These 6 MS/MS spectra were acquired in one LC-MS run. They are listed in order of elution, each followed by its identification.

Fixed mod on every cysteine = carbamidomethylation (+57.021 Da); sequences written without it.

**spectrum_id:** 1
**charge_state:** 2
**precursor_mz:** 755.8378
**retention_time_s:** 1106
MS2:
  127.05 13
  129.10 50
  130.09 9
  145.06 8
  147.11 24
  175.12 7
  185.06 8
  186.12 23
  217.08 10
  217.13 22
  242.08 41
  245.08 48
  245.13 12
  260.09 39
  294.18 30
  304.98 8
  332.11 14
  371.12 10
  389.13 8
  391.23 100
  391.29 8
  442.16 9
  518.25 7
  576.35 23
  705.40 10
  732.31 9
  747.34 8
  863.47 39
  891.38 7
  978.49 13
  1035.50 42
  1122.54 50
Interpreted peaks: 147.11 = y1 +K | 294.18 = y2 +F | 391.23 = y3 +P | 576.35 = y5 +GK | 705.40 = y6 +E | 863.47 = y8 +GT | 978.49 = y9 +D | 1035.50 = y10 +G | 518.25 = y10²⁺ | 1122.54 = y11 +S | 145.06 = b2 +GS | 260.09 = b3 +D | 389.13 = b4 +E | 129.10 = y1-H2O | 130.09 = y1-NH3 | 127.05 = b2-H2O | 242.08 = b3-H2O | 371.12 = b4-H2O | 186.12 = int. GK | 217.08 = int. ES | 217.13 = int. PF-CO | 245.08 = int. DE | 245.13 = int. PF | 332.11 = int. SDE
Possible sequences:
1) GSDESGDGTEGKPFK - very strong, 99%

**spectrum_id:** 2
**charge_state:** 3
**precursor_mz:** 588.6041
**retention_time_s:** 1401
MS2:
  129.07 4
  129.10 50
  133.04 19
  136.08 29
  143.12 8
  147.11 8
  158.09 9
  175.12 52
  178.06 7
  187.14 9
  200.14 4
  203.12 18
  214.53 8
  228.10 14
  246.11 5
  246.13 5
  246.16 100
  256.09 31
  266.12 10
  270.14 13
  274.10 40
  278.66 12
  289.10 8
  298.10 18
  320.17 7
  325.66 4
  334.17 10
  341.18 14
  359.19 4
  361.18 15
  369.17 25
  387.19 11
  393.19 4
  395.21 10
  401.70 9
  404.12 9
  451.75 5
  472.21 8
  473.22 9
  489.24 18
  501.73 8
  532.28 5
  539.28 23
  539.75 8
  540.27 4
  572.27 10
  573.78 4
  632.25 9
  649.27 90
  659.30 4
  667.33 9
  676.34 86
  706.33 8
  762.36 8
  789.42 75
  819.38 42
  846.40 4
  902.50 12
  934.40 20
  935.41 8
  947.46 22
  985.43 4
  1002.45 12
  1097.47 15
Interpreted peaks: 175.12 = y1 +R | 246.16 = y2 +A | 361.18 = y3 +D | 489.24 = y4 +Q | 649.27 = y5 +C | 762.36 = y6 +I | 819.38 = y7 +G | 934.40 = y8 +D | 1097.47 = y9 +Y | 539.28 = b4 | 270.14 = b4²⁺ | 667.33 = b5 +Q | 334.17 = b5²⁺ | 473.22 = b7²⁺ +YD | 1002.45 = b8 +G | 501.73 = b8²⁺ | 158.09 = y1-NH3 | 472.21 = y4-NH3 | 632.25 = y5-NH3 | 325.66 = b5-NH3²⁺ | 266.12 = int. HQ | 289.10 = int. CQ | 298.10 = int. CH | 404.12 = int. CQD | 133.04 = C(cam) immonium | 136.08 = Y immonium
Possible sequences:
1) KLCHQYDGICQDAR - very strong, 99%

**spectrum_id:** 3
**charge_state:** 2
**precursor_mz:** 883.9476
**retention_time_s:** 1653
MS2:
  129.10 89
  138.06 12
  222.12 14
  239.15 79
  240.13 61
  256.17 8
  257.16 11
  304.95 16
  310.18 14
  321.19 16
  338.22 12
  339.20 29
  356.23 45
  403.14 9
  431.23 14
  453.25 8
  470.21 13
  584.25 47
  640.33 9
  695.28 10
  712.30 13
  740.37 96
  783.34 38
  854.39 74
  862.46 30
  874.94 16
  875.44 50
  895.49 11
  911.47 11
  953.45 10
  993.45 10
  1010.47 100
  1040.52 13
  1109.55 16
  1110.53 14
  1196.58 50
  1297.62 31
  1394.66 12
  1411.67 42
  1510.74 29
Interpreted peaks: 310.18 = y2 +YK | 470.21 = y3 +C | 584.25 = y4 +N | 712.30 = y5 +Q | 783.34 = y6 +A | 854.39 = y7 +A | 953.45 = y8 +V | 1010.47 = y9 +G | 1109.55 = y10 +V | 1196.58 = y11 +S | 1297.62 = y12 +T | 1411.67 = y13 +N | 1510.74 = y14 +V | 257.16 = b2 +QK | 356.23 = b3 +V | 129.10 = y1-H2O | 695.28 = y5-NH3 | 993.45 = y9-NH3 | 1394.66 = y13-NH3 | 239.15 = b2-H2O | 240.13 = b2-NH3 | 338.22 = b3-H2O | 339.20 = b3-NH3 | 453.25 = b4-NH3 | 640.33 = b6-H2O | 895.49 = b9-H2O | 874.94 = parent-H2O²⁺ | 875.44 = parent-NH3²⁺ | 256.17 = int. VGV | 403.14 = int. QNC
Possible sequences:
1) QKVNTSVGVAAQNCYK - very strong, 99%

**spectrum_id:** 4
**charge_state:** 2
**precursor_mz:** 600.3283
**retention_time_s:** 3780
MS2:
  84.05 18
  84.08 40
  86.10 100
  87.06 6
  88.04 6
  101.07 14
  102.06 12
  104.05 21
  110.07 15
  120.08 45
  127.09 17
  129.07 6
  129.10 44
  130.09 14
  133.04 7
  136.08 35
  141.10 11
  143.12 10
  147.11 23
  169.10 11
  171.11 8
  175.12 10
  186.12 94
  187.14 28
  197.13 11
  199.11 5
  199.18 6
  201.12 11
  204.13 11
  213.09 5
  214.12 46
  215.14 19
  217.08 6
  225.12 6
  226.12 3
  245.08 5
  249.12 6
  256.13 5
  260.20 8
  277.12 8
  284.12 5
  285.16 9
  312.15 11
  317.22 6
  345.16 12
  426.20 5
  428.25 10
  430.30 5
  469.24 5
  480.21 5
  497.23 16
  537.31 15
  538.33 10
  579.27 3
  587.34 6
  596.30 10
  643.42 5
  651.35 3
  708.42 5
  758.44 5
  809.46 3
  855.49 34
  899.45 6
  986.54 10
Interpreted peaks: 147.11 = y1 +K | 260.20 = y2 +L | 430.30 = y4 +AV | 643.42 = y6 +VN | 758.44 = y7 +D | 855.49 = y8 +P | 428.25 = y8²⁺ | 986.54 = y9 +M | 214.12 = b2 +NV | 345.16 = b3 +M | 129.10 = y1-H2O | 130.09 = y1-NH3 | 87.06 = a1 | 186.12 = a2 | 143.12 = int. AV-CO | 171.11 = int. AV | 213.09 = int. PD | 285.16 = int. VNA | 312.15 = int. PDV | 426.20 = int. PDVN | 497.23 = int. PDVNA | 84.08 = K-NH3 immonium | 86.10 = L/I immonium | 88.04 = D immonium | 104.05 = M immonium
Possible sequences:
1) NVMPDVNAVLK - very strong, 99%

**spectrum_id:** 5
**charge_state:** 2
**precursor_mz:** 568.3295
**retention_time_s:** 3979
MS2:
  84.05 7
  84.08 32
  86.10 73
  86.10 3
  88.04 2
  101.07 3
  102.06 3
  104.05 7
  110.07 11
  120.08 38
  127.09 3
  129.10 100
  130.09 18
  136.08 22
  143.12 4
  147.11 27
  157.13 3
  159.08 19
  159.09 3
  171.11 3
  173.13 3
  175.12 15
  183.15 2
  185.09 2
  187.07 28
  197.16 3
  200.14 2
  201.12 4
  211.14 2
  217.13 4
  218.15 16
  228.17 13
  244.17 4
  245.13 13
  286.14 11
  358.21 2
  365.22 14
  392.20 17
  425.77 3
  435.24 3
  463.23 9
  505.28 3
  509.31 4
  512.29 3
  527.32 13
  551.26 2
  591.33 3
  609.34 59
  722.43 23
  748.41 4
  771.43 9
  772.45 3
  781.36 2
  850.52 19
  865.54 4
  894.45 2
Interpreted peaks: 147.11 = y1 +K | 218.15 = y2 +A | 365.22 = y3 +F | 512.29 = y4 +F | 609.34 = y5 +P | 722.43 = y6 +I | 850.52 = y7 +K | 425.77 = y7²⁺ | 187.07 = b2 +DA | 286.14 = b3 +V | 527.32 = b5 +KI | 771.43 = b7 +PF | 129.10 = y1-H2O | 130.09 = y1-NH3 | 200.14 = y2-H2O | 201.12 = y2-NH3 | 509.31 = b5-H2O | 88.04 = a1 | 159.08 = a2 | 143.12 = int. AV-CO | 171.11 = int. AV | 183.15 = int. IP-CO | 211.14 = int. IP | 217.13 = int. PF-CO | 228.17 = int. VK | 245.13 = int. PF | 358.21 = int. IPF | 392.20 = int. PFF | 463.23 = int. PFFA | 84.08 = K-NH3 immonium | 86.10 = L/I immonium | 120.08 = F immonium
Possible sequences:
1) DAVKIPFFAK - very strong, 99%

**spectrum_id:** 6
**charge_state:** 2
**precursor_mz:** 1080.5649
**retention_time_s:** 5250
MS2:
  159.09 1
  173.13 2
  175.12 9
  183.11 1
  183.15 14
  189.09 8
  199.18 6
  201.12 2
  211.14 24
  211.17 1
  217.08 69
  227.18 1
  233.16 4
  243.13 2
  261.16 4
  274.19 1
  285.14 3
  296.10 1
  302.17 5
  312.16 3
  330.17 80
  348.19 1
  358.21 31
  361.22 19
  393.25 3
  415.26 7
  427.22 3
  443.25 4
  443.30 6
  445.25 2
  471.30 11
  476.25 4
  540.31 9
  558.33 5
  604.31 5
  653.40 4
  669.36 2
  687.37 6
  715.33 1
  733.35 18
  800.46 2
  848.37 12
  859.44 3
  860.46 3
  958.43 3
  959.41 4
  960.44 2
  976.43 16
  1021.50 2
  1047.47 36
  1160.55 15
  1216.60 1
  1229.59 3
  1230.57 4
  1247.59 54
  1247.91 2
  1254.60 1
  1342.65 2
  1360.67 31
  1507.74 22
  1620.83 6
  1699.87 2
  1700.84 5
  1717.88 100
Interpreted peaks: 175.12 = y1 +R | 274.19 = y2 +V | 361.22 = y3 +S | 476.25 = y4 +D | 604.31 = y5 +Q | 733.35 = y6 +E | 848.37 = y7 +D | 976.43 = y8 +Q | 1047.47 = y9 +A | 1160.55 = y10 +L | 1247.59 = y11 +S | 1360.67 = y12 +I | 1507.74 = y13 +F | 1620.83 = y14 +L | 1717.88 = y15 +P | 859.44 = y15²⁺ | 217.08 = b2 +SE | 330.17 = b3 +L | 443.25 = b4 +I | 800.46 = b7 +PLF | 715.33 = y6-H2O | 958.43 = y8-H2O | 959.41 = y8-NH3 | 1699.87 = y15-H2O | 1700.84 = y15-NH3 | 312.16 = b3-H2O | 189.09 = a2 | 302.17 = a3 | 415.26 = a4 | 173.13 = int. IS-CO | 183.11 = int. IS-H2O | 183.15 = int. IP-CO | 199.18 = int. LI-CO | 201.12 = int. IS | 211.14 = int. IP | 227.18 = int. LI | 233.16 = int. LF-CO | 243.13 = int. EL | 261.16 = int. LF | 348.19 = int. FIS | 358.21 = int. PLF | 471.30 = int. IPLF | 558.33 = int. PLFIS
Possible sequences:
1) SELIPLFISLAQDEQDSVR - very strong, 99%

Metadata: This one is from Dreissena polymorpha. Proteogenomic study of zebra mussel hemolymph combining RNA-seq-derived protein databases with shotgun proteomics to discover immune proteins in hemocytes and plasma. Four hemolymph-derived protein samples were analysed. Enzyme: trypsin. Spectra were acquired on Q Exactive.